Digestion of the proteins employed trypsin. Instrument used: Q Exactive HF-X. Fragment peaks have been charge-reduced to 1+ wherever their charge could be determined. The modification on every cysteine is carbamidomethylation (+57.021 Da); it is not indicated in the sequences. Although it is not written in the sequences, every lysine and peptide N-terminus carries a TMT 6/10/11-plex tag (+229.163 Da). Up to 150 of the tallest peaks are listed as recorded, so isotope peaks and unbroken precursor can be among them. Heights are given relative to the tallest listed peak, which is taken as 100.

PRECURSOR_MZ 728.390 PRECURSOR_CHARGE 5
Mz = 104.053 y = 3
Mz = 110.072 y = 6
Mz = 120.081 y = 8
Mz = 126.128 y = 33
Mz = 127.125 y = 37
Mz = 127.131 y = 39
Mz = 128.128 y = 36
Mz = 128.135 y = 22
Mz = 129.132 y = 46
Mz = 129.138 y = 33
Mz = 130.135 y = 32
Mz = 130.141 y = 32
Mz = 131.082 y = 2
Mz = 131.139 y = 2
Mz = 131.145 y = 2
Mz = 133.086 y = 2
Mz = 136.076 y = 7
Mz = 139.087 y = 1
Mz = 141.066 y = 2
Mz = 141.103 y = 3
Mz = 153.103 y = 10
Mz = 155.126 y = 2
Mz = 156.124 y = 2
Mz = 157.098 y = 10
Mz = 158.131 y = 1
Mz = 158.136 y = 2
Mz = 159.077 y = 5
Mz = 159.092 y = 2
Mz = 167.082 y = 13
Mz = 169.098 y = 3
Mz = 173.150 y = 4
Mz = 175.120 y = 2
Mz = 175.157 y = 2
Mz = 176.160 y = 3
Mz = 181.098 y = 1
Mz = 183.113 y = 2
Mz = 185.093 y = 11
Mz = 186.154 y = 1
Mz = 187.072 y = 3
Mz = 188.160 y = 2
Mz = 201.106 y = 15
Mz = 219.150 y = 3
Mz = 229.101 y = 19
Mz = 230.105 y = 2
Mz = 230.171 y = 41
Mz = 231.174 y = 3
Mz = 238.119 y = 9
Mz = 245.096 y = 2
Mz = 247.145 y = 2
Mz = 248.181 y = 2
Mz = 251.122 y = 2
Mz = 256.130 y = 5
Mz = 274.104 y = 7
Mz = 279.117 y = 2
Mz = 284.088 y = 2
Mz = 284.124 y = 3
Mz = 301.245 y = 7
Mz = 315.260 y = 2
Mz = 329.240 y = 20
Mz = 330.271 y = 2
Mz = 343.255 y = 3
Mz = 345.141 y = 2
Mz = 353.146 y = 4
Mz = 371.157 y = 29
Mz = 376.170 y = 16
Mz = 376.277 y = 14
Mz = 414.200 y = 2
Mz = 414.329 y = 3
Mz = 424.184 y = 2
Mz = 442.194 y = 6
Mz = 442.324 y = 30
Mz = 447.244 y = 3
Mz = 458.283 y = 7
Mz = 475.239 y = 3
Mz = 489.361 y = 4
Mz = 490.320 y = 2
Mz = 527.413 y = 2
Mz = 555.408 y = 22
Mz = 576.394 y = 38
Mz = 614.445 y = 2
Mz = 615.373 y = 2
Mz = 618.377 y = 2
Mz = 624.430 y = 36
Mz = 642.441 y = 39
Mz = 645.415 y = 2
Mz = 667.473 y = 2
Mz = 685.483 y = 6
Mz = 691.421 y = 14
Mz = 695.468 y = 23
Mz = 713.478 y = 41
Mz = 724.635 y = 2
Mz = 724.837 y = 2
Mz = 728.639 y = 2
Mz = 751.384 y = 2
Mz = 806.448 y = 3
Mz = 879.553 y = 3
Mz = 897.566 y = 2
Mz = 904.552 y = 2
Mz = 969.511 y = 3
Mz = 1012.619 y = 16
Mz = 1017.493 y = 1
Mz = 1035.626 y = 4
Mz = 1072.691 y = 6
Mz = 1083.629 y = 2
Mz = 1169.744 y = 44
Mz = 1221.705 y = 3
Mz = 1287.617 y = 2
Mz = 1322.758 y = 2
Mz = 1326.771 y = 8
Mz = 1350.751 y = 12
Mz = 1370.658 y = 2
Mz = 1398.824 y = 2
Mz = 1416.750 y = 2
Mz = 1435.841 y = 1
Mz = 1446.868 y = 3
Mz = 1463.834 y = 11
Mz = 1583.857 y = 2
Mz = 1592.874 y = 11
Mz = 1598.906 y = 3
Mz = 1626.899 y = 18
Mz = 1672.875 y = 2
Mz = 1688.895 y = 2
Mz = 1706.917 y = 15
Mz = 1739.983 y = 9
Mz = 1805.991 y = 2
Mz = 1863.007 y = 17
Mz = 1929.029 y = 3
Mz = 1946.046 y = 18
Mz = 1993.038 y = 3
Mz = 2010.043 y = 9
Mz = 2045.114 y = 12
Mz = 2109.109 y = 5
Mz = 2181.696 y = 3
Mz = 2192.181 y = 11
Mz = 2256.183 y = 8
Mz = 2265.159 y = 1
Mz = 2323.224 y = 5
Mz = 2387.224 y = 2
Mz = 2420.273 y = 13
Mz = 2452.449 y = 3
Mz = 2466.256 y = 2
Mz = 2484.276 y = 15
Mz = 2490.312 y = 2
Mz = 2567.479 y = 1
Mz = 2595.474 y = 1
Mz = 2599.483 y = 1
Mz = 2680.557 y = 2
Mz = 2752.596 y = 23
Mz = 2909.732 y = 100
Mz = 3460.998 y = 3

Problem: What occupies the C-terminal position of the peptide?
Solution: Lysine, written K.

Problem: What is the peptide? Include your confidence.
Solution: VIISAPSADAPMFVM(+15.99)GVNHEKYDN(+0.98)SLK
How sure: highly likely
Other possibilities: none

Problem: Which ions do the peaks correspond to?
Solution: 376.277: y1, 489.361: y2, 576.394: y3, 691.421: y4, 806.448: y5, 969.511: y6, 1326.771: y7, 1592.874: y9, 1706.917: y10, 1805.991: y11, 1863.007: y12, 2010.043: y13, 2109.109: y14, 2256.183: y15, 2387.224: y16, 2484.276: y17, 329.240: b1, 442.324: b2, 555.408: b3, 642.441: b4, 713.478: b5, 897.566: b7, 1083.629: b9, 1416.750: b22^2, 1688.895: y10-H2O, 1946.046: y13-CH4SO, 2045.114: y14-CH4SO, 2192.181: y15-CH4SO, 2323.224: y16-CH4SO, 2420.273: y17-CH4SO, 2466.256: y17-H2O, 624.430: b4-H2O, 695.468: b5-H2O, 879.553: b7-H2O, 301.245: a1, 414.329: a2, 527.413: a3, 614.445: a4, 685.483: a5, 131.082: int SA-CO, 141.066: int SA-H2O, 141.103: int AP-CO, 157.098: int GV, 159.077: int SA, 167.082: int PS-H2O, 169.098: int AP, 185.093: int PS, 187.072: int AD, 201.106: int PM-CO, 219.150: int FV-CO, 229.101: int PM, 238.119: int SAP-H2O, 247.145: int FV, 251.122: int MF-CO, 256.130: int SAP, 274.104: int SAD, 279.117: int MF, 284.124: int DAP, 345.141: int SADA, 371.157: int PSAD, 376.170: int PMF, 442.194: int PSADA, 475.239: int PMFV, 751.384: int KYDN(+0.98), 104.053: Imm-M, 110.072: Imm-H, 120.081: Imm-F, 136.076: Imm-Y, 230.171: tag ion, 126.128: tag reporter, 127.125: tag reporter, 127.131: tag reporter, 128.128: tag reporter, 128.135: tag reporter, 129.132: tag reporter, 129.138: tag reporter, 130.135: tag reporter, 130.141: tag reporter, 131.139: tag reporter, 131.145: tag reporter, 230.105: int PM iso1, 231.174: tag ion iso1

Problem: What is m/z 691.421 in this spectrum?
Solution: m/z 691.421 is labelled y4, which refers to the last 4 residues (NSLK), charge 1+.

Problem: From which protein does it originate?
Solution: Glyceraldehyde-3-phosphate dehydrogenase (GAPDH, P04406), residues 119 to 145.

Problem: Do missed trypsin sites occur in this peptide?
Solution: missed=1; after K21.